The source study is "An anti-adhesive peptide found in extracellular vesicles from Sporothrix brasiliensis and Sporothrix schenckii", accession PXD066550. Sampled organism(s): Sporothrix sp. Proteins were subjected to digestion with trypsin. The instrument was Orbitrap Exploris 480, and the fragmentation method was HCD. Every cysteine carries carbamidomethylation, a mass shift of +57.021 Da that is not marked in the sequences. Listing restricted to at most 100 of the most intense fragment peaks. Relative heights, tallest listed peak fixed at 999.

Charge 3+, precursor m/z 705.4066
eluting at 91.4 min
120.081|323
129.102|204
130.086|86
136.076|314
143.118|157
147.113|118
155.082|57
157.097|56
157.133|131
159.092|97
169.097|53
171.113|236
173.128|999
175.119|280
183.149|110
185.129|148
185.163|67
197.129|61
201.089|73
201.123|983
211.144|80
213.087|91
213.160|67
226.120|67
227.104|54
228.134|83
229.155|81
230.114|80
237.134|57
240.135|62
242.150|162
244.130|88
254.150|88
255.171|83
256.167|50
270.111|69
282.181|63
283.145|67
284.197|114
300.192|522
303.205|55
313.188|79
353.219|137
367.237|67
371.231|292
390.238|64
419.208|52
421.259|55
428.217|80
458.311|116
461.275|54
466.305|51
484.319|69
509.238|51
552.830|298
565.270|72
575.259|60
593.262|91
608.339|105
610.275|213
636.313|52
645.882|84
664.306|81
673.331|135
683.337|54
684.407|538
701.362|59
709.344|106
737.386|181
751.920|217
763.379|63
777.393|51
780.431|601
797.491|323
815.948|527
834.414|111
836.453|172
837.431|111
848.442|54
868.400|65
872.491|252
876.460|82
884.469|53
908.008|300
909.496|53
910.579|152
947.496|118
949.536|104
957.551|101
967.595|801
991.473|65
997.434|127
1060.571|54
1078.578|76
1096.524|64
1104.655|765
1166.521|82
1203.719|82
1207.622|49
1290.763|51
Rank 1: SLVALAGPDSVHGIIPEALVR
How sure: 0.99
Molecular formula: C95H160N26O28; Calculated monoisotopic mass: 2113.1895 Da; Error: +4.0 ppm; Matched intensity: 67%; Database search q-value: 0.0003; Measured neutral mass: 2113.198 Da; Order not shown by the fragments: S1-L2, P8-D9, P16-E17, A18-V20
What each peak is:
173.13,a2
201.12,b2
967.60,y9
1104.66,y10
780.43,y15++
684.41,y6
815.95,y16++
300.19,b3
797.49,y7
908.01,y18++
552.83,y10++
371.23,b4
175.12,y1
872.49,y17++
171.11,internal VA
751.92,y14++
242.15,internal LAG
143.12,internal VA-CO
910.58,y8
185.13,internal AL
353.22,b4-H2O
157.13,internal AL-CO
458.31,y4
284.20,internal LVA
183.15,internal IP-CO
957.55,y19++
213.09,internal PD
645.88,y12++
1203.72,y11
211.14,internal IP
313.19,internal ALAG
201.09,internal EA
484.32,b5
270.11,internal GPD
213.16,internal LV
185.16,internal LV-CO
226.12,internal AGP
390.24,y7-H2O++
282.18,b3-H2O
155.08,internal GP
421.26,internal HGII
227.10,internal PE
1290.76,y12
466.31,b5-H2O
256.17,internal ALA
Likely also present: VHGMANVQAEELVEFASGVK, 3+, precursor 705.69. Ions: y1 147.11, b2 237.13, y3 303.21, y5 461.28, y6 608.34, b6 610.28, b7 709.34, y7 737.39, y8 836.45, y9 949.54, y10 1078.58, b11 1166.52, y11 1207.62